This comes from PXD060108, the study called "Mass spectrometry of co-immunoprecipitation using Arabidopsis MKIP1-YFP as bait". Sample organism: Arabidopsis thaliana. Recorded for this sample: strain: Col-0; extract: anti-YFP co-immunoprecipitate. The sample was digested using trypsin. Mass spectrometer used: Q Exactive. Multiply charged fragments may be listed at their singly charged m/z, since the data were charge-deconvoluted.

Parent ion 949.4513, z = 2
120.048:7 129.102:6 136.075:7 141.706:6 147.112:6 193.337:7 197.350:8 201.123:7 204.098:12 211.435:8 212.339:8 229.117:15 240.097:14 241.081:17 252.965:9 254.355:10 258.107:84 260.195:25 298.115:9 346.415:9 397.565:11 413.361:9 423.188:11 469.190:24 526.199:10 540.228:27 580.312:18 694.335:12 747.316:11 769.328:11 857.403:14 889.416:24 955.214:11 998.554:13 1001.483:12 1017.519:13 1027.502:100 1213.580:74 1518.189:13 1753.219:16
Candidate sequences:
1) QEIDAQWGLYDGFDIK [probable, 90%]
Molecular formula: C87H124N20O28; Error: -0.7 ppm; Bonds covered: 7 of 15; Observed mass: 1896.888 Da; Stretches of unproven order: Q1-E2, I3-Q6, G8-L9, D11-D14
Peak assignments: y1 147.112, y2 260.195, y6 694.335, y7 857.403, y9 1027.502, y10 1213.580, b2 258.107, y1-H2O 129.102, b2-H2O 240.097, b2-NH3 241.081, b4-NH3 469.190, b5-NH3 540.228, int(ID-CO) 201.123, int(ID) 229.117, imm(Y) 136.075